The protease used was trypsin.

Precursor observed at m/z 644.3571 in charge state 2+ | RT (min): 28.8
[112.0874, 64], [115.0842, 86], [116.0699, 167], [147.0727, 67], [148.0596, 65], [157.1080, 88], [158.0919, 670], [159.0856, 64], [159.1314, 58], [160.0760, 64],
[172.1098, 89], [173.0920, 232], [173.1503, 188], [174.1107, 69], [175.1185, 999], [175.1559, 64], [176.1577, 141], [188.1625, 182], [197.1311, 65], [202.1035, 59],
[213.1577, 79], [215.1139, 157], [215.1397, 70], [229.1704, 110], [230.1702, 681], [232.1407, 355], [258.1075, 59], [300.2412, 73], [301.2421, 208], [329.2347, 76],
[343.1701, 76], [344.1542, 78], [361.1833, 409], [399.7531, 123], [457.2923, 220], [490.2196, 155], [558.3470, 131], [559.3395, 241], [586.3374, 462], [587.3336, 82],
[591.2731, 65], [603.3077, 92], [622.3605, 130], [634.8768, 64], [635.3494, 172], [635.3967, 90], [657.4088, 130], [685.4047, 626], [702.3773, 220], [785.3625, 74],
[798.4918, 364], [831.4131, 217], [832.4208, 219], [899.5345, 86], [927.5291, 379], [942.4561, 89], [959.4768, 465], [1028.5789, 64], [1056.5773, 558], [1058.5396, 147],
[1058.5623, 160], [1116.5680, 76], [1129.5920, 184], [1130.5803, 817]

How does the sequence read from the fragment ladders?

The uncharged mass of the precursor at m/z 644.3571 (2+) is 1286.700 Da.

y series, read from the C-terminus, beginning at water plus a proton (19.018):
y1 175.1185: +156.1007 = R
y2 232.1407: +57.0222 = G
y3 361.1833: +129.0426 = E
y4 490.2196: +129.0363 = E
y5 603.3077: +113.0881 = L/I
y6 702.3773: +99.0696 = V
y7 831.4131: +129.0358 = E
y8 959.4768: +128.0637 = Q
How far from the last y ion to MH+? 328.23 = V with the terminal +229.16

b series, read from the N-terminus, beginning at a proton (1.007):
b1 329.2347: +328.2274 = V with the terminal +229.16
b2 457.2923: +128.0576 = Q
b3 586.3374: +129.0451 = E
b4 685.4047: +99.0673 = V
b5 798.4918: +113.0871 = L/I
b6 927.5291: +129.0373 = E
b7 1056.5773: +129.0482 = E
From the last b ion to the whole peptide (MH+, less water): 213.12 = a gap that could be G + R, or N + V

Peptide match (tmt)-VQEVLEEGR; calc. mass 1286.703 Da. Telling L from I takes more than these masses.

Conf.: confident, 99%
Identified fragments: y_1 175.1185, tag ion 230.1702, y_1-NH3 158.0919, b_4 685.4047, b_7 1056.5773, y_8 959.4768, b_3 586.3374, y_3 361.1833, b_6 927.5291, b_5 798.4918, y_2 232.1407, b_2 457.2923, y_6 702.3773, y_7 13C 832.4208, y_7 831.4131, a_1 301.2421, precursor-H2O++ 635.3494, y_2-NH3 215.1139, y_4 490.2196, a_3 558.3470, a_4 657.4088, y_5 603.3077, y_8-NH3 942.4561, y_1-H2O 157.1080, a_6 899.5345, internal VL 213.1577, y_3-NH3 344.1542, y_3-H2O 343.1701, b_1 329.2347, imm R-NH3 112.0874, a_7 1028.5789, internal QE 258.1075